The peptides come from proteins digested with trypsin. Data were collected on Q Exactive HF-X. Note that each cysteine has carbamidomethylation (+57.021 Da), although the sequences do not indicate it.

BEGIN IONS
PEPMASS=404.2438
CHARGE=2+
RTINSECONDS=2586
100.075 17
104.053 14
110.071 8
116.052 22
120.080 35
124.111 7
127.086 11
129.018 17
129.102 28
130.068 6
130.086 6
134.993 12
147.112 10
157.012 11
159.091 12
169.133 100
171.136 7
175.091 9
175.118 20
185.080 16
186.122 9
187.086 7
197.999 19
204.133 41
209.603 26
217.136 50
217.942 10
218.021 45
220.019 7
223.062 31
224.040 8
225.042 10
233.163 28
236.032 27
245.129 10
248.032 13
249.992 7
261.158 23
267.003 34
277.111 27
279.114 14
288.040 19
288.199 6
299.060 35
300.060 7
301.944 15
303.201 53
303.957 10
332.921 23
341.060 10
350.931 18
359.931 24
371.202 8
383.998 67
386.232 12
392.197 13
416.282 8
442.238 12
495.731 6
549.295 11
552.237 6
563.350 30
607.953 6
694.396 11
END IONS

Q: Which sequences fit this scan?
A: LMFIVGK [0.99]

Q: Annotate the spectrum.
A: 104.05 (imm. M) | 120.08 (imm. F) | 129.10 (y1-H2O) | 130.09 (y1-NH3) | 147.11 (y1) | 186.12 (y2-H2O) | 204.13 (y2) | 217.14 (a2) | 245.13 (b2) | 303.20 (y3) | 392.20 (b3) | 416.28 (y4) | 563.35 (y5) | 694.40 (y6)

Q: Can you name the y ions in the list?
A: y1, y2, y3, y4, y5 and y6.